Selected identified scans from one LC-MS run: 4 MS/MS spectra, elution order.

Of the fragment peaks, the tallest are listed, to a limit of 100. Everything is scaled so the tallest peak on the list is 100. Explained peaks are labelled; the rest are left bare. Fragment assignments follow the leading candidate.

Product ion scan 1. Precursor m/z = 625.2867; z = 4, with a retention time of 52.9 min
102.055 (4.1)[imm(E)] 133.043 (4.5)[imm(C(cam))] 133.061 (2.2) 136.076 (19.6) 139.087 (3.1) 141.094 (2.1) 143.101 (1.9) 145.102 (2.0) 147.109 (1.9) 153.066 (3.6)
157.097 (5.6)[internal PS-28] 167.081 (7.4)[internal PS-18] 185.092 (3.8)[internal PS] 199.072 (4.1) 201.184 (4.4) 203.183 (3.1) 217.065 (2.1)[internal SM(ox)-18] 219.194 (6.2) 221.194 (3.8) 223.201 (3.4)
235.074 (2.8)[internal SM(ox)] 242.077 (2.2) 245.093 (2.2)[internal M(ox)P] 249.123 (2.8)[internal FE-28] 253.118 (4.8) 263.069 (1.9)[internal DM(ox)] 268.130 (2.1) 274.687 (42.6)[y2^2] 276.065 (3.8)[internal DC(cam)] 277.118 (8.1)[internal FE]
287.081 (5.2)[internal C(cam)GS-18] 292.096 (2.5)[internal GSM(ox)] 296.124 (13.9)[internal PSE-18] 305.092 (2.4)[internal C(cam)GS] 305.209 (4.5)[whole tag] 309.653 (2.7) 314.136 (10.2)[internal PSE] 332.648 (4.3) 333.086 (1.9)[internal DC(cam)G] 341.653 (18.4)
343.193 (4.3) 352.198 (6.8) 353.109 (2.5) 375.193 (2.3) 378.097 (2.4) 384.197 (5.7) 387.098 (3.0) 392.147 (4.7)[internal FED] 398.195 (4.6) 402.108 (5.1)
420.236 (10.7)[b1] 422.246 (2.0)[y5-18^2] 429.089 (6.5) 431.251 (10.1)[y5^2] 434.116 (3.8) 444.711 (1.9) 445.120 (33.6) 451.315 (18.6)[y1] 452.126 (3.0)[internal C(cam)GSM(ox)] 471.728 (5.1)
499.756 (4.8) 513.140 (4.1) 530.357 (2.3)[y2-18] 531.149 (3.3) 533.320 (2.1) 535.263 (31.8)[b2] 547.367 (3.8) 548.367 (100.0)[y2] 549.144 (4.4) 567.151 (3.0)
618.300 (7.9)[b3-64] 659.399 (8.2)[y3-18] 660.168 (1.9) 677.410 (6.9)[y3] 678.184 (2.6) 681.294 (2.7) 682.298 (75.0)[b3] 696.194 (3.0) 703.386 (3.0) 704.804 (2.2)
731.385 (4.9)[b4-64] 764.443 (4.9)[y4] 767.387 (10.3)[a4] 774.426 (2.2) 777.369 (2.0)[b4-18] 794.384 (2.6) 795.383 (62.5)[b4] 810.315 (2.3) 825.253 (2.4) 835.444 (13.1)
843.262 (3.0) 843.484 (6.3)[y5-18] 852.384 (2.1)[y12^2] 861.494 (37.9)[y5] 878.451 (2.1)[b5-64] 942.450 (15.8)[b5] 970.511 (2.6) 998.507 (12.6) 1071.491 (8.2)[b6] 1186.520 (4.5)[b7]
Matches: {"(itraq8)-DDM(ox)IFEDC(cam)GSM(ox)PSEPK(itraq8)": "99%"}
Mass error: -3.8 ppm | Bond coverage: 12 of 15 | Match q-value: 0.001 | Observed mass: 2497.118 Da

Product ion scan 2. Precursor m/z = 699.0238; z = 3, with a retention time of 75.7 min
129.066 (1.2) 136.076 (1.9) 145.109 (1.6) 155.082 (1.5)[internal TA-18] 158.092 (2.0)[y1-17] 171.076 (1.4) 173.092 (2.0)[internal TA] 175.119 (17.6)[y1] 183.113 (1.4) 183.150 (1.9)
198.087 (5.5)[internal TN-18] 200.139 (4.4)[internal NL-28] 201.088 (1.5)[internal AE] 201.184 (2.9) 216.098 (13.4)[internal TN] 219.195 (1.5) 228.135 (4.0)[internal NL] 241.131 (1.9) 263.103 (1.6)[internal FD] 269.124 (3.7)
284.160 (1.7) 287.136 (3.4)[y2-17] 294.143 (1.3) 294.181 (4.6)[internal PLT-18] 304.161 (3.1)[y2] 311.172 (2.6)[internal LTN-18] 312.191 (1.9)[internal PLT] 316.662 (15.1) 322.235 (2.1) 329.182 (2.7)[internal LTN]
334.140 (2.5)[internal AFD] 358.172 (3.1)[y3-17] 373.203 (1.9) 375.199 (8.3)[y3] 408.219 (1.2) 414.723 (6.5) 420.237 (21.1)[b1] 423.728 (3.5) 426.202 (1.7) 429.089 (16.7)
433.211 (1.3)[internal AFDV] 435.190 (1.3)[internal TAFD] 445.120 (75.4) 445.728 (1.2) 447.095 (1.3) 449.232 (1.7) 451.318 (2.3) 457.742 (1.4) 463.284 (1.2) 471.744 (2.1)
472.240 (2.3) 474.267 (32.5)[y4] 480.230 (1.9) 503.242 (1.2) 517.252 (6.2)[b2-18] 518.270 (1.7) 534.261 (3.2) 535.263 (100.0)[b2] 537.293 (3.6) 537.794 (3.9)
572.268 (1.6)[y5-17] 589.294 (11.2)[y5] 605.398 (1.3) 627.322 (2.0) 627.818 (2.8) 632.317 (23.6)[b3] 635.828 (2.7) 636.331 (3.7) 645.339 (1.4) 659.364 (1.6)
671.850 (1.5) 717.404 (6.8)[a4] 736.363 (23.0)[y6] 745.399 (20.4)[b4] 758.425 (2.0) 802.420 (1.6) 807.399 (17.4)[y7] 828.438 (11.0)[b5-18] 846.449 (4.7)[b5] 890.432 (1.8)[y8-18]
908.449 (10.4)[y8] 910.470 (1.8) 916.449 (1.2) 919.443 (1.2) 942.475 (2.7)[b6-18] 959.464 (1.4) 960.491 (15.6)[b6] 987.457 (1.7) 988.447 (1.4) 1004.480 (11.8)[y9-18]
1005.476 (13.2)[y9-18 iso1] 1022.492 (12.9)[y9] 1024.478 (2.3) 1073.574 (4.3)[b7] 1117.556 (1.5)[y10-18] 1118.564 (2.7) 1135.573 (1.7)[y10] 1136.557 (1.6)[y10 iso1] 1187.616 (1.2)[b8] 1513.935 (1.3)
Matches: {"(itraq8)-DDPLTNLNTAFDVAER": "99%"}
Mass error: -1.9 ppm | Bond coverage: 15 of 15 | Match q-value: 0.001 | Observed mass: 2094.050 Da

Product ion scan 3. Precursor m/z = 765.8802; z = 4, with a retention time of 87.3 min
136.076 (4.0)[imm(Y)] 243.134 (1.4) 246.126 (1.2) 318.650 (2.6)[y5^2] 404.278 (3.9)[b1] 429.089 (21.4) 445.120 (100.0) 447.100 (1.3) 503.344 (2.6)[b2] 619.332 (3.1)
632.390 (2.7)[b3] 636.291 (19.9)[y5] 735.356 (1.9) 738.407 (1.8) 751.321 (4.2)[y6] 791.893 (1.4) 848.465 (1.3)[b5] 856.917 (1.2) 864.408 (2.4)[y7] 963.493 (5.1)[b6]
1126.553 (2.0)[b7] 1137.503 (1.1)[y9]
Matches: {"(itraq8)-VVESEDYSQQLEIVC(cam)LIDPGC(cam)FR": "90%"}
Mass error: +1.0 ppm | Bond coverage: 10 of 22 | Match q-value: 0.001 | Observed mass: 3059.492 Da

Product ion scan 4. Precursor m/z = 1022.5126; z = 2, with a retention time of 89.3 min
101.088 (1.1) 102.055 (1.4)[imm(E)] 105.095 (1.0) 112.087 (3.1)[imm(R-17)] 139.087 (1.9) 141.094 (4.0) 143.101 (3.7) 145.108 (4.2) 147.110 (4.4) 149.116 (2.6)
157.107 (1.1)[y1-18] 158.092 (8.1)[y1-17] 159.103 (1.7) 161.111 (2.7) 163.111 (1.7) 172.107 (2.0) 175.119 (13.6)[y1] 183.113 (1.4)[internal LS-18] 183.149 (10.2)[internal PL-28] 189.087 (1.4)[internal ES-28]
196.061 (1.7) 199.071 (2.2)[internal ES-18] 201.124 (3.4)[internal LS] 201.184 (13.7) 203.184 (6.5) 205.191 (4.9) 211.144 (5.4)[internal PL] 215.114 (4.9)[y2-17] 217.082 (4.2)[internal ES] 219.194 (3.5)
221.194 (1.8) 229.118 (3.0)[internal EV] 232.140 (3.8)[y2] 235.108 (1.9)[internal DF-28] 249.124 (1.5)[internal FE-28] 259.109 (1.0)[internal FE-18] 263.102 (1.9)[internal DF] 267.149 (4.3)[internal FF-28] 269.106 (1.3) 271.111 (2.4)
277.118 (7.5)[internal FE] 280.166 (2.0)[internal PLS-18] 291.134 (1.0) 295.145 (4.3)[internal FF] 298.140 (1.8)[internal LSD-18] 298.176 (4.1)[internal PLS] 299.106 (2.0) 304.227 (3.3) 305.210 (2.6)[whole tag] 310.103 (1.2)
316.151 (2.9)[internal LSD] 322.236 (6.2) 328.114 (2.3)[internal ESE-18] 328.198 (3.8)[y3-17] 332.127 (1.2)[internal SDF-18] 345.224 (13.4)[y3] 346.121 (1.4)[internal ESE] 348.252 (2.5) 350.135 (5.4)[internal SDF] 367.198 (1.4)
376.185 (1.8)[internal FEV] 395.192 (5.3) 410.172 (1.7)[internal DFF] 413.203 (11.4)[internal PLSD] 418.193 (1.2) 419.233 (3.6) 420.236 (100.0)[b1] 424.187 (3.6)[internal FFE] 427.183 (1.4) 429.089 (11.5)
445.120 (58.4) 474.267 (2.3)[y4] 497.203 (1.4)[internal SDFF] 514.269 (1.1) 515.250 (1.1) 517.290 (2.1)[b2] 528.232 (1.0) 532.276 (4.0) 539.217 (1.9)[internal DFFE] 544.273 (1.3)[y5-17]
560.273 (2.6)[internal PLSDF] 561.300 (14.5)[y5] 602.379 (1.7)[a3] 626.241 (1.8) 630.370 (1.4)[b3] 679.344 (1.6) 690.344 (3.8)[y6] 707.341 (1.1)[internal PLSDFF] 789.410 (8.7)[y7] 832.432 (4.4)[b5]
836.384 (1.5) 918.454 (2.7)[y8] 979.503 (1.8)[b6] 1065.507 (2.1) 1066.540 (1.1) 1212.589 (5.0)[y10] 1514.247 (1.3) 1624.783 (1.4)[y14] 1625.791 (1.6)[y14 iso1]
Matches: {"(itraq8)-DPLSDFFEVESELGR": "99%"}
Mass error: +0.1 ppm | Bond coverage: 13 of 14 | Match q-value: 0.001 | Observed mass: 2043.011 Da

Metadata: Biological source: Rattus rattus. Experimental condition: material: INS-1E insulinoma cells; strain: INS-1E. Proteins were cut into peptides with trypsin. Instrument used: LTQ Orbitrap Velos. Fragmentation used: HCD.